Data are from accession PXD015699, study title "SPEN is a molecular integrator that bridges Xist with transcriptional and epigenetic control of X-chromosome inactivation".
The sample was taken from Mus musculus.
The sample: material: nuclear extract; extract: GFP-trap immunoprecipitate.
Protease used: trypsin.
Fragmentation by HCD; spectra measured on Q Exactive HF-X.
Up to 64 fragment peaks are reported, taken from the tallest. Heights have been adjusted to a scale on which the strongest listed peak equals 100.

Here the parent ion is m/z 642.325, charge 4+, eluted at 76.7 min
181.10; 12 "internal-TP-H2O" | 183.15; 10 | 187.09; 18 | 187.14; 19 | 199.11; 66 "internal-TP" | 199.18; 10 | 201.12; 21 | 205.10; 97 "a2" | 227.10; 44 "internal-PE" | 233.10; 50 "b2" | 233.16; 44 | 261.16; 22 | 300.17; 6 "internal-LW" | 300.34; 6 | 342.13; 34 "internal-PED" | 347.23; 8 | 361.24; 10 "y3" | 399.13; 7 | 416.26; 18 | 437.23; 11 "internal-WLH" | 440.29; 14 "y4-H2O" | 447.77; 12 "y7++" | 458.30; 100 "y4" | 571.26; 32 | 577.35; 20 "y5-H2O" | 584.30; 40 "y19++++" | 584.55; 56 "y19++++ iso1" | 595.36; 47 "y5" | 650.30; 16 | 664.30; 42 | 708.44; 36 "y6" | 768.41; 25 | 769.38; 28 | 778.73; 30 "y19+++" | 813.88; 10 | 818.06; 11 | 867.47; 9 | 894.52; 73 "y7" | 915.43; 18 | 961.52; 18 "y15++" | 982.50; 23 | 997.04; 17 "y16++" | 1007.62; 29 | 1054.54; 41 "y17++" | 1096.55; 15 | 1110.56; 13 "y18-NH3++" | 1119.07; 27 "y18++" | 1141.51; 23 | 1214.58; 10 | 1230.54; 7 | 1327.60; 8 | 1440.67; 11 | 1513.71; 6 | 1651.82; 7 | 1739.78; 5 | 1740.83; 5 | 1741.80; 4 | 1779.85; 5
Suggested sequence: MTPEDASEDRQLWIWLHPTLK (99%)
Modifications: none; Theoretical neutral mass: 2565.2686 Da; Intensity explained: 62%; Bonds covered: 10 of 20; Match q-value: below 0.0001; From protein: Processing of 1, ribonuclease P/MRP family, (S. cerevisiae) (Pop1, Q8K205); Species: Mus musculus; Neutral mass: 2565.271 Da; Order taken from the database: M1-T2, S7-I14, T19-K21